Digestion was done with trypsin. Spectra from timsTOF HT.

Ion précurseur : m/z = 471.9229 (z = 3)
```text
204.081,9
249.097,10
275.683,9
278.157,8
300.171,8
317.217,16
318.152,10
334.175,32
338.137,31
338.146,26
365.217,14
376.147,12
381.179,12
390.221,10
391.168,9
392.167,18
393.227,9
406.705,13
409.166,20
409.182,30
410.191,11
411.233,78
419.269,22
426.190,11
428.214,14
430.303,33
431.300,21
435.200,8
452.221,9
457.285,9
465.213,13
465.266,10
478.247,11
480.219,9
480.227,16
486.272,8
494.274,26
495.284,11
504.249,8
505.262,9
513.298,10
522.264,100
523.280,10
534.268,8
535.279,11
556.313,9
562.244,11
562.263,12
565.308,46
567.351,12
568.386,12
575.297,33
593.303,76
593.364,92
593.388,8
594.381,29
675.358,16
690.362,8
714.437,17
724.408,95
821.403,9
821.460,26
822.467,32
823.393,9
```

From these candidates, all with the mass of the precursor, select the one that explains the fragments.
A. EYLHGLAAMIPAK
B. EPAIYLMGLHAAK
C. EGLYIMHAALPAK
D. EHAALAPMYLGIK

It's D: EHAALAPMYLGIK. Ion types: b and y; matched: 1 for A, 0 for B, 0 for C and 12 for D.

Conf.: 99%
Peaks accounted for: b2-H2O (249.097) | y3 (317.217) | int. YLG (334.175) | b3 (338.146) | b4-H2O (391.168) | int. PMY (392.167) | int. HAAL (393.227) | b4 (409.182) | y7²⁺ (411.233) | y4 (430.303) | int. MYLG (465.213) | a5 (494.274) | b5-H2O (504.249) | b5 (522.264) | a6 (565.308) | b6-H2O (575.297) | b6 (593.303) | y5 (593.364) | int. PMYLGI (675.358) | b7 (690.362) | y6 (724.408) | b8 (821.403) | y7 (821.460)